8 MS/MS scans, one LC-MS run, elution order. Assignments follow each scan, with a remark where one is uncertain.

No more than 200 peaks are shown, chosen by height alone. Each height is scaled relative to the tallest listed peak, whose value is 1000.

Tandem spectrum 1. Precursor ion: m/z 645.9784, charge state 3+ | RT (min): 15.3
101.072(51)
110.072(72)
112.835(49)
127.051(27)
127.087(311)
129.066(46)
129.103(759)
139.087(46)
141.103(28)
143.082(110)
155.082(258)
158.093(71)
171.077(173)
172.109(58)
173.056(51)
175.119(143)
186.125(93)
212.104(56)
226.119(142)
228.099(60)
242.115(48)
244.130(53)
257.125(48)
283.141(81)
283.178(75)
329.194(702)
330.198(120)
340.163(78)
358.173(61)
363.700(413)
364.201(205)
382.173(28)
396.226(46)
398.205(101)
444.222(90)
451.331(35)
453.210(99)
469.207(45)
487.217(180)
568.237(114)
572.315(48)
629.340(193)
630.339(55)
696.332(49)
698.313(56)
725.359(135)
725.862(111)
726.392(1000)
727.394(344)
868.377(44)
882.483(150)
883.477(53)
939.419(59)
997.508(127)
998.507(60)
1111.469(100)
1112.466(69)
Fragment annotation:
175.119,y1 +R
329.194,y3 +GP
444.222,y4 +D
572.315,y5 +K
629.340,y6 +G
726.392,y7 +P
363.700,y7++
882.483,y9 +GV
997.508,y10 +D
725.359,y16++
173.056,b2 +GD
358.173,b4 +KG
487.217,b5 +E
698.313,b8 +PGG
868.377,b10 +P(+15.99)G
939.419,b11 +A
1111.469,b13 +DG
158.093,y1-NH3
283.141,b3-H2O
340.163,b4-H2O
171.077,b4-NH3++
469.207,b5-H2O
101.072,int(GA-CO)
127.087,int(PG-CO)
129.066,int(GA)
155.082,int(PG)
186.125,int(KG)
212.104,int(PGG)
228.099,int(GGP(+15.99))
242.115,int(P(+15.99)GA)
244.130,int(DK)
283.178,int(PGK)
382.173,int(PGGP(+15.99)G)
398.205,int(PGKD)
453.210,int(PGGP(+15.99)GA)
330.198,y3 13C
364.201,y7++ 13C
630.339,y6 13C
725.862,y16++ 13C
727.394,y7 13C
998.507,y10 13C
1112.466,b13 13C
Peptide call: GDKGEPGGP(+15.99)GADGVPGKDGPR (0.70)
Precursor neutral mass: 1934.913 Da

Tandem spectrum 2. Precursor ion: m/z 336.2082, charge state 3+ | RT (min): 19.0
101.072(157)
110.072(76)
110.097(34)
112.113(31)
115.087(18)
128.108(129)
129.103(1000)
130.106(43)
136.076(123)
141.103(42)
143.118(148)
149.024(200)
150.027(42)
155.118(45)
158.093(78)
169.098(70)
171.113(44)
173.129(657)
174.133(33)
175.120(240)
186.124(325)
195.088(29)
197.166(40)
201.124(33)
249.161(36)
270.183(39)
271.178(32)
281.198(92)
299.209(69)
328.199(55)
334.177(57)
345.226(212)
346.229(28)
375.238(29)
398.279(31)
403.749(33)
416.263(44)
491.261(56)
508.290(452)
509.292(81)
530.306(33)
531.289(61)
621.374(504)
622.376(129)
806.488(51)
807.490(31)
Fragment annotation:
175.120,y1 +R
345.226,y3 +GI
508.290,y4 +Y
621.374,y5 +L
375.238,y6++ +K
806.488,y7 +G
403.749,y7++
201.124,b2 +TV
158.093,y1-NH3
271.178,y2-NH3
328.199,y3-NH3
491.261,y4-NH3
173.129,a2
143.118,int(GI-CO)
171.113,int(GI)
186.124,int(GK)
299.209,int(GKL)
334.177,int(LYG)
398.279,int(VGKL)
136.076,Y immonium
174.133,a2 13C
346.229,y3 13C
509.292,y4 13C
622.376,y5 13C
807.490,y7 13C
Peptide call: TVGKLYGIR (0.99)
Mass error: +5.6 ppm
Bonds covered: 6 of 8
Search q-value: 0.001
Precursor neutral mass: 1005.603 Da
Residues the ladder does not order: T1-V2, G7-I8

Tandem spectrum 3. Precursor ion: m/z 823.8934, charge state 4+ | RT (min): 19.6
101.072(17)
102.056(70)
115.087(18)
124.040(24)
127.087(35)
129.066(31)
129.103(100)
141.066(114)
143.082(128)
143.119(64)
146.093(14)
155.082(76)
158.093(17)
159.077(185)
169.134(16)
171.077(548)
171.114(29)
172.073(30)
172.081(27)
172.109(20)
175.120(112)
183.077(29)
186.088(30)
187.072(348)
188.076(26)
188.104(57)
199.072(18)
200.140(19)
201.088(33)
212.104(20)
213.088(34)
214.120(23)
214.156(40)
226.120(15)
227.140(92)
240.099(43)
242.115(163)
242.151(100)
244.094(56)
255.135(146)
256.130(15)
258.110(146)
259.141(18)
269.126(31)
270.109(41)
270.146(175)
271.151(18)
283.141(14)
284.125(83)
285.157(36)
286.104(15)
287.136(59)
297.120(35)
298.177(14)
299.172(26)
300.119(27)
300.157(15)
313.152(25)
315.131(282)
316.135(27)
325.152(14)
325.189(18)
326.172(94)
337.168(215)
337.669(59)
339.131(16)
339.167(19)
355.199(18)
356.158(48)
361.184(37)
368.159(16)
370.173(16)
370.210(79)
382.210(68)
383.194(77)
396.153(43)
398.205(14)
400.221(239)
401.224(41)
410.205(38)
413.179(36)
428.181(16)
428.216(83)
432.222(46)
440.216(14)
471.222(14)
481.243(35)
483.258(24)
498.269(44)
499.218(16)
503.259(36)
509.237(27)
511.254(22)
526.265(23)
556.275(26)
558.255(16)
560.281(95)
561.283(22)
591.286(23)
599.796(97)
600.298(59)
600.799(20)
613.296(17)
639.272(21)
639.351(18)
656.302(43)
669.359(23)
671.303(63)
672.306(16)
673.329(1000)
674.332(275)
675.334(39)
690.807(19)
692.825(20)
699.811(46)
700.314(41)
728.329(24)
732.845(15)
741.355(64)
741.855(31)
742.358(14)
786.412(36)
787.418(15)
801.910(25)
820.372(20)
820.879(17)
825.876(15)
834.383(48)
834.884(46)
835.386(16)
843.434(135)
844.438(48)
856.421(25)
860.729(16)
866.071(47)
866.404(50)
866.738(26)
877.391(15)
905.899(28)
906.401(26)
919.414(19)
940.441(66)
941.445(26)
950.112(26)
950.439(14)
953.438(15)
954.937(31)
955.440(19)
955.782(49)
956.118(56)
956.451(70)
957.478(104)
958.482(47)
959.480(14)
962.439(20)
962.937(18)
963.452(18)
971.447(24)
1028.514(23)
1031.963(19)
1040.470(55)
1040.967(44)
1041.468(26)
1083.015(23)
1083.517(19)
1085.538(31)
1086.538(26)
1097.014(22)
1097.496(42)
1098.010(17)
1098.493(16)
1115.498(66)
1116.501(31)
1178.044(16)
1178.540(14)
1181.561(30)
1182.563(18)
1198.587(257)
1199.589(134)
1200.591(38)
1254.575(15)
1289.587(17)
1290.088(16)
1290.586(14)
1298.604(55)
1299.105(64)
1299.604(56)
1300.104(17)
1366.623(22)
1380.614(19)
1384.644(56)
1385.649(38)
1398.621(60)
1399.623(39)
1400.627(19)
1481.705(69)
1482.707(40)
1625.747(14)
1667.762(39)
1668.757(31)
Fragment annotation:
175.120,y1 +R
361.184,y3 +GE
432.222,y4 +A
503.259,y5 +A
560.281,y6 +G
673.329,y7 +P(+15.99)
337.168,y7++
786.412,y8 +L
843.434,y9 +G
957.478,y10 +N
1028.514,y11 +A
1085.538,y12 +G
1198.587,y13 +P(+15.99)
599.796,y13++
1384.644,y15 +GE
692.825,y15++
1481.705,y16 +P
741.355,y16++
1625.747,y18 +GS
1178.044,y25++
1298.604,y28++ +P(+15.99)GA
866.071,y28+++
955.782,y31+++ +P(+15.99)GV
187.072,b2 +GE
258.110,b3 +A
315.131,b4 +G
428.216,b5 +I
158.093,y1-NH3
287.136,y2-NH3
656.302,y7-NH3
1181.561,y13-NH3
591.286,y13-NH3++
732.845,y16-NH3++
1289.587,y28-H2O++
240.099,b3-H2O
297.120,b4-H2O
410.205,b5-H2O
159.077,a2
400.221,a5
101.072,int(AG-CO)
115.087,int(AA-CO)
127.087,int(PG-CO)
129.066,int(AG)
143.082,int(AA)
143.119,int(GI-CO)
155.082,int(PG)
171.077,int(P(+15.99)G)
171.114,int(GI)
172.073,int(NG)
183.077,int(EA-H2O)
186.088,int(AN)
200.140,int(AK)
201.088,int(EA)
227.140,int(IP(+15.99))
242.115,int(P(+15.99)GA)
242.151,int(AGI)
270.146,int(P(+15.99)GV)
284.125,int(PGE)
285.157,int(NGL)
300.119,int(GEP(+15.99))
313.152,int(P(+15.99)GAA)
355.199,int(AGIP(+15.99))
356.158,int(P(+15.99)GAN)
370.173,int(P(+15.99)GAAG)
370.210,int(P(+15.99)GAK)
383.194,int(P(+15.99)GVP(+15.99))
398.205,int(NGLP(+15.99))
413.179,int(P(+15.99)GANG)
440.216,int(P(+15.99)GVP(+15.99)G)
499.218,int(P(+15.99)GAAGE)
511.254,int(P(+15.99)GVP(+15.99)GA)
526.265,int(P(+15.99)GANGL)
556.275,int(P(+15.99)GAKGE)
102.056,E immonium
172.081,int(P(+15.99)G) 13C
188.076,b2 13C
271.151,int(P(+15.99)GV) 13C
316.135,b4 13C
337.669,y7++ 13C
401.224,a5 13C
561.283,y6 13C
600.298,y13++ 13C
600.799,y13++ 13C2
674.332,y7 13C
675.334,y7 13C2
741.855,y16++ 13C
742.358,y16++ 13C2
787.418,y8 13C
844.438,y9 13C
866.404,y28+++ 13C
866.738,y28+++ 13C2
956.118,y31+++ 13C
956.451,y31+++ 13C2
958.482,y10 13C
959.480,y10 13C2
1086.538,y12 13C
1178.540,y25++ 13C
1182.563,y13-NH3 13C
1199.589,y13 13C
1200.591,y13 13C2
1290.088,y28-H2O++ 13C
1290.586,y28-H2O++ 13C2
1299.105,y28++ 13C
1299.604,y28++ 13C2
1300.104,y28++ 13C3
1385.649,y15 13C
1482.707,y16 13C
Peptide call: GEAGIP(+15.99)GVP(+15.99)GAKGEDGKDGSPGEP(+15.99)GANGLP(+15.99)GAAGER (0.65)
Precursor neutral mass: 3291.544 Da

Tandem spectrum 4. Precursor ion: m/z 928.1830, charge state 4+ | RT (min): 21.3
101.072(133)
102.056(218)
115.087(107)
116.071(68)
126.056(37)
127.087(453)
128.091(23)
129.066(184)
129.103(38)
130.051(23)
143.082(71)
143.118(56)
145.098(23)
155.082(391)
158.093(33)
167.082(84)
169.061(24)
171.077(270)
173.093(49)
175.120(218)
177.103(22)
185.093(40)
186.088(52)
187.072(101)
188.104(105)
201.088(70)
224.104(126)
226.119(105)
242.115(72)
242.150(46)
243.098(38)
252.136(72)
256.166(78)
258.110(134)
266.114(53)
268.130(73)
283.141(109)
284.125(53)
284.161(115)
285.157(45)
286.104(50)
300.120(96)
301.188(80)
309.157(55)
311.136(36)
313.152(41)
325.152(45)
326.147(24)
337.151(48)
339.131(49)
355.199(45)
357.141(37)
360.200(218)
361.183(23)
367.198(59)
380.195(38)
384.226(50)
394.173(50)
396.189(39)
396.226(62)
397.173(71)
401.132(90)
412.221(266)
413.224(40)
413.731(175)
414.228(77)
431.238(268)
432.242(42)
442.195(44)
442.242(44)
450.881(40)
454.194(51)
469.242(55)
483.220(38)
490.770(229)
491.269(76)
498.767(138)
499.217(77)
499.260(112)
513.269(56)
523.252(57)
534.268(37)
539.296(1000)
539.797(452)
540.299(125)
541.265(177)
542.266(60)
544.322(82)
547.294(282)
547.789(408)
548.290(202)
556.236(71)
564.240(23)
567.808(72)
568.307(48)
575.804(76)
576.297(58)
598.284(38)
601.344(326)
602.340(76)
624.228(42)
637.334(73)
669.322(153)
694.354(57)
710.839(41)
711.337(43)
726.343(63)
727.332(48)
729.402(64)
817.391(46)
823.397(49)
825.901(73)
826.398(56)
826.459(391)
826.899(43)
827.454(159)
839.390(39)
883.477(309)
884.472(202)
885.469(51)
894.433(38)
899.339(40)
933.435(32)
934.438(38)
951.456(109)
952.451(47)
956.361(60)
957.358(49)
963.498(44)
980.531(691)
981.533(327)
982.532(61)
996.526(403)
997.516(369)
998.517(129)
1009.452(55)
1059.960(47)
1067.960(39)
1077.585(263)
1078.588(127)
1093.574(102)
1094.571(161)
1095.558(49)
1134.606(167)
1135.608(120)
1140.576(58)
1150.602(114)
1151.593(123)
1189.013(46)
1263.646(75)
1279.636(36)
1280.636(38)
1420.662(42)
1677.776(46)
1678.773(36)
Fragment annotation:
175.120,y1 +R
360.200,y3 +GQ
431.238,y4 +A
544.322,y5 +L
601.344,y6 +G
729.402,y7 +Q
826.459,y8 +P
413.731,y8++
883.477,y9 +G
442.242,y9++
980.531,y10 +P
490.770,y10++
1077.585,y11 +P
539.296,y11++
1134.606,y12 +G
567.808,y12++
1263.646,y13 +E
129.066,b2 +AG
258.110,b3 +E
541.265,b6 +P(+15.99)GL
669.322,b7 +Q
726.343,b8 +G
823.397,b9 +P
894.433,b10 +A
951.456,b11 +G
1677.776,b18
839.390,b18++
1067.960,b23++
158.093,y1-NH3
413.224,y4-H2O
963.498,y10-NH3
523.252,b6-H2O
934.438,b11-NH3
101.072,a2
513.269,a6
127.087,int(GP-CO)
143.082,int(P(+15.99)G-CO)
155.082,int(GP)
167.082,int(PS-H2O)
169.061,int(GE-H2O)
171.077,int(P(+15.99)G)
173.093,int(AE-CO)
185.093,int(PS)
186.088,int(QG)
187.072,int(GE)
201.088,int(AE)
226.119,int(PQ)
242.115,int(AGP(+15.99))
242.150,int(LQ)
243.098,int(EP(+15.99))
252.136,int(GPP)
283.141,int(QGP)
284.125,int(GP(+15.99)P(+15.99))
284.161,int(P(+15.99)GL)
286.104,int(P(+15.99)GD)
300.120,int(GEP(+15.99))
309.157,int(GPPG)
313.152,int(PSGA)
357.141,int(GEP(+15.99)G)
380.195,int(PGPQ)
396.226,int(LQGP)
401.132,int(P(+15.99)GDD)
412.221,int(P(+15.99)GLQ)
442.195,int(PSGAE)
469.242,int(P(+15.99)GLQG)
499.217,int(PSGAEG)
534.268,int(PPGPQG)
598.284,int(P(+15.99)P(+15.99)GEKG)
102.056,E immonium
128.091,int(GP-CO) 13C
432.242,y4 13C
491.269,y10++ 13C
539.797,y11++ 13C
540.299,y11++ 13C2
542.266,b6 13C
568.307,y12++ 13C
952.451,b11 13C
981.533,y10 13C
982.532,y10 13C2
1078.588,y11 13C
1135.608,y12 13C
1678.773,b18 13C
Peptide call: AGEP(+15.99)GLQGPAGP(+15.99)P(+15.99)GEKGEP(+15.99)GDDGPSGAEGPPGPQGLAGQR (0.45); or AGEP(+15.99)GLQGPAGPP(+15.99)GEKGEP(+15.99)GDDGP(+15.99)SGAEGPPGPQGLAGQR (0.15); or AGEP(+15.99)GLQGPAGP(+15.99)P(+15.99)GEKGEPGDDGP(+15.99)SGAEGPPGPQGLAGQR (0.05)
Same sequence; the site is what is uncertain.
Precursor neutral mass: 3708.703 Da

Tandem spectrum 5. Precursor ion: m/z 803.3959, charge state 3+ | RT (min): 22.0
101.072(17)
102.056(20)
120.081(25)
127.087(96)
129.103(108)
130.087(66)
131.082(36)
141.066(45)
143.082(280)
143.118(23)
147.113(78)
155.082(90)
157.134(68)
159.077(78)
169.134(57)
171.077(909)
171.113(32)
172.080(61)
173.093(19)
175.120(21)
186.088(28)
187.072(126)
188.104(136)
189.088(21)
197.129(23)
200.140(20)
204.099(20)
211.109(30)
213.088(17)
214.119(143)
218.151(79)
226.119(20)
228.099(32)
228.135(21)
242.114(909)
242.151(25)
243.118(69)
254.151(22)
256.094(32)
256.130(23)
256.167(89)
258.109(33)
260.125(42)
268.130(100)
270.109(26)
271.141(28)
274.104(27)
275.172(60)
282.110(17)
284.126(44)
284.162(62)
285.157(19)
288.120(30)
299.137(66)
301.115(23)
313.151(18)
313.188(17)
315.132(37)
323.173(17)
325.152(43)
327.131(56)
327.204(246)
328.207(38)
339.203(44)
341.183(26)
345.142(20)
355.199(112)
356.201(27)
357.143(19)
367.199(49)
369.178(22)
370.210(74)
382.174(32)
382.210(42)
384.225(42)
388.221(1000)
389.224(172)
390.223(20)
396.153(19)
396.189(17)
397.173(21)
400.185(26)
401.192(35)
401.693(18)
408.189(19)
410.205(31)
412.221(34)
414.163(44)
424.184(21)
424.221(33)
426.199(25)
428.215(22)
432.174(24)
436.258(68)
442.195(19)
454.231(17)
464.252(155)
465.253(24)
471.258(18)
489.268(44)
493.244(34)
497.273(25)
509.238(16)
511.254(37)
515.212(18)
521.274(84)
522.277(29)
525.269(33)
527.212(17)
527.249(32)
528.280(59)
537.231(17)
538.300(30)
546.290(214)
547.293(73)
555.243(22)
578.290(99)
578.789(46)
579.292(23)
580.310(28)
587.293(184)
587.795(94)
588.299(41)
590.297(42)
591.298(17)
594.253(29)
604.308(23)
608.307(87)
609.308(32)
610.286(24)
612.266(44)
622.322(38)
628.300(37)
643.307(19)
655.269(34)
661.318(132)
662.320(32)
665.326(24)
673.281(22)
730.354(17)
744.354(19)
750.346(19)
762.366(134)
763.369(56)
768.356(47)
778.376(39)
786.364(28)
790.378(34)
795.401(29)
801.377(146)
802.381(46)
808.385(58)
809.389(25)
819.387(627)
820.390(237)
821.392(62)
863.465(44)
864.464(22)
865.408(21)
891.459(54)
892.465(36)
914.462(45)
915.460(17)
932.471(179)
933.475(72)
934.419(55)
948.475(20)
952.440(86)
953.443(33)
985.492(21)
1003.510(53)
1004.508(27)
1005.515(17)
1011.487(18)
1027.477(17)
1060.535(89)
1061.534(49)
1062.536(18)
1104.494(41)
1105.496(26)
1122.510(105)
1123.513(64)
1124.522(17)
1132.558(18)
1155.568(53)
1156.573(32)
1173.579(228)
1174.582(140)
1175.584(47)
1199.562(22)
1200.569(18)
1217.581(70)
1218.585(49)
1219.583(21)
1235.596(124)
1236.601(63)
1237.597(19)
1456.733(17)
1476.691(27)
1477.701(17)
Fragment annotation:
147.113,y1 +K
218.151,y2 +A
275.172,y3 +G
388.221,y4 +P(+15.99)
489.268,y5 +T
546.290,y6 +G
661.318,y7 +D
762.366,y8 +T
819.387,y9 +G
932.471,y10 +I
1003.510,y11 +A
1060.535,y12 +G
1173.579,y13 +P(+15.99)
587.293,y13++
1456.733,y16 +P(+15.99)GL
187.072,b2 +GE
288.120,b3 +T
345.142,b4 +G
442.195,b5 +P
555.243,b6 +P(+15.99)
612.266,b7 +G
808.385,b9 +PV
865.408,b10 +G
952.440,b11 +S
1122.510,b13 +P(+15.99)G
1235.596,b14 +L
1476.691,b17 +P(+15.99)GA
129.103,y1-H2O
130.087,y1-NH3
200.140,y2-H2O
370.210,y4-H2O
471.258,y5-H2O
528.280,y6-H2O
643.307,y7-H2O
744.354,y8-H2O
801.377,y9-H2O
401.192,y9-H2O++
914.462,y10-H2O
985.492,y11-H2O
1155.568,y13-H2O
578.290,y13-H2O++
270.109,b3-H2O
327.131,b4-H2O
424.184,b5-H2O
537.231,b6-H2O
594.253,b7-H2O
790.378,b9-H2O
1104.494,b13-H2O
1217.581,b14-H2O
159.077,a2
260.125,a3
527.249,a6
127.087,int(GP-CO)
143.082,int(P(+15.99)G-CO)
143.118,int(GL-CO)
155.082,int(GP)
169.134,int(PV-CO)
171.077,int(P(+15.99)G)
171.113,int(GL)
197.129,int(PV)
211.109,int(PP(+15.99))
242.114,int(P(+15.99)GA)
242.151,int(GAI)
254.151,int(GPV)
256.094,int(GTD-H2O)
256.130,int(TGP)
258.109,int(GSP(+15.99))
268.130,int(GPP(+15.99))
274.104,int(GTD)
284.162,int(P(+15.99)GL)
315.132,int(GSP(+15.99)G)
325.152,int(GPP(+15.99)G)
341.183,int(PVGS)
355.199,int(LP(+15.99)GA)
367.199,int(P(+15.99)GPV)
369.178,int(TGPP(+15.99))
412.221,int(P(+15.99)GAIG)
424.221,int(P(+15.99)GPVG)
454.231,int(PVGSP(+15.99))
464.252,int(PP(+15.99)GPV)
511.254,int(P(+15.99)GPVGS)
521.274,int(PP(+15.99)GPVG)
525.269,int(P(+15.99)GLP(+15.99)GA)
102.056,E immonium
172.080,int(P(+15.99)G) 13C
243.118,int(P(+15.99)GA) 13C
356.201,int(LP(+15.99)GA) 13C
389.224,y4 13C
390.223,y4 13C2
401.693,y9-H2O++ 13C
465.253,int(PP(+15.99)GPV) 13C
522.277,int(PP(+15.99)GPVG) 13C
547.293,y6 13C
578.789,y13-H2O++ 13C
579.292,y13-H2O++ 13C2
587.795,y13++ 13C
588.299,y13++ 13C2
662.320,y7 13C
763.369,y8 13C
802.381,y9-H2O 13C
809.389,b9 13C
820.390,y9 13C
821.392,y9 13C2
915.460,y10-H2O 13C
933.475,y10 13C
953.443,b11 13C
1004.508,y11 13C
1005.515,y11 13C2
1061.534,y12 13C
1062.536,y12 13C2
1105.496,b13-H2O 13C
1123.513,b13 13C
1124.522,b13 13C2
1156.573,y13-H2O 13C
1174.582,y13 13C
1175.584,y13 13C2
1218.585,b14-H2O 13C
1219.583,b14-H2O 13C2
1236.601,b14 13C
1237.597,b14 13C2
1477.701,b17 13C
Peptide call: GETGPP(+15.99)GPVGSP(+15.99)GLP(+15.99)GAIGTDGTP(+15.99)GAK (0.70)
Precursor neutral mass: 2407.166 Da

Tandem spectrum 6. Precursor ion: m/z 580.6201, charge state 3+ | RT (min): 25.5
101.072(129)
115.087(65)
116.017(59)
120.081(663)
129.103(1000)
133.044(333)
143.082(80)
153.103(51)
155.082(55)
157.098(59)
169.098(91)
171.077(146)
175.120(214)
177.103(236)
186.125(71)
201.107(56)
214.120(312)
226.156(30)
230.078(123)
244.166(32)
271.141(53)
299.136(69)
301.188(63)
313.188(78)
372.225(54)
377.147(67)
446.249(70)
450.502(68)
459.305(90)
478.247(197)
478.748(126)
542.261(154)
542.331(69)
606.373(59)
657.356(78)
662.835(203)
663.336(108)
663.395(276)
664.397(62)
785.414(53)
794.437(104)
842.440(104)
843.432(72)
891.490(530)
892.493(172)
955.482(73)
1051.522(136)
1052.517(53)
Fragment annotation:
175.120,y1 +R
459.305,y4 +GVK
606.373,y5 +F
663.395,y6 +G
794.437,y7 +M
891.490,y8 +P
446.249,y8++
1051.522,y9 +C(+57.02)
157.098,b1 +(+57.02)-V
214.120,b2 +G
313.188,b3 +V
542.261,b5 +ND
129.103,a1
186.125,a2
230.078,int(ND)
271.141,int(GVN)
377.147,int(NDF)
120.081,F immonium
133.044,C(cam) immonium
664.397,y6 13C
892.493,y8 13C
1052.517,y9 13C
Peptide call: (+57.02)-VGVNDFC(+57.02)PMGFGVKR (0.90)
Mass error: +5.8 ppm
Bonds covered: 11 of 14
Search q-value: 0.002
Precursor neutral mass: 1738.838 Da
Residues the ladder does not order: N4-D5, G12-K14

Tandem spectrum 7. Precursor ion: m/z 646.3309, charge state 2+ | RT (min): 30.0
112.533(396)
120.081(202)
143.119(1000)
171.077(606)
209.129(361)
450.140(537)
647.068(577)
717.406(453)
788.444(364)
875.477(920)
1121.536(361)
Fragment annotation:
717.406,y7
788.444,y8 +A
875.477,y9 +S
1121.536,y11 +DM
143.119,a2
120.081,F immonium
Peptide call: GIDMSAFAGLGPR (0.90)
Mass error: +6.3 ppm
Bonds covered: 4 of 12
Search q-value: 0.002
Precursor neutral mass: 1290.647 Da
Residues the ladder does not order: G1-I2, D3-M4, F7-R13

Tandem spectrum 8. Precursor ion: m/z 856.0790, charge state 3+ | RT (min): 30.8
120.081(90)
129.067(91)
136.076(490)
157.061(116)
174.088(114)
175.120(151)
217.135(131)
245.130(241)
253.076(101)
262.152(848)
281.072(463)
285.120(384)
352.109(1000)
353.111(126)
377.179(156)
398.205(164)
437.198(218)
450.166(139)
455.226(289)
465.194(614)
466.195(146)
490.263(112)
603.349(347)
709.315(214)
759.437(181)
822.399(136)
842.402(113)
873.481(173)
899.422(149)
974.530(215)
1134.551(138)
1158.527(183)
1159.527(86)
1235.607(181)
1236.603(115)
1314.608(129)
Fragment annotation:
175.120,y1 +R
262.152,y2 +S
377.179,y3 +D
490.263,y4 +L
603.349,y5 +L
759.437,y7 +GV
873.481,y8 +N
974.530,y9 +T
1134.551,y10 +C(+57.02)
1235.607,y11 +T
281.072,b2 +C(+39.99)H
352.109,b3 +A
465.194,b4 +L
709.315,b6 +PF
822.399,b7 +I
253.076,a2
437.198,a4
217.135,int(PF-CO)
245.130,int(PF)
120.081,F immonium
136.076,Y immonium
353.111,b3 13C
466.195,b4 13C
1236.603,y11 13C
Peptide call: C(+39.99)HALPFITSGTYTC(+57.02)TNGVLLDSR (0.75)
Precursor neutral mass: 2565.215 Da

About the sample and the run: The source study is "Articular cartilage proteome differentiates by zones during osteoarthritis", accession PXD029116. The origin of the sample is Homo sapiens. Proteomes of human articular cartilage were compared between superficial, middle and deep zones. Cartilage came from osteoarthritis patients and from normal donors. The design supports zone comparisons within the cartilage. Conditions of this sample: material: articular cartilage; extract: superficial zone. Protein cleavage by trypsin. The spectra were recorded on Q Exactive.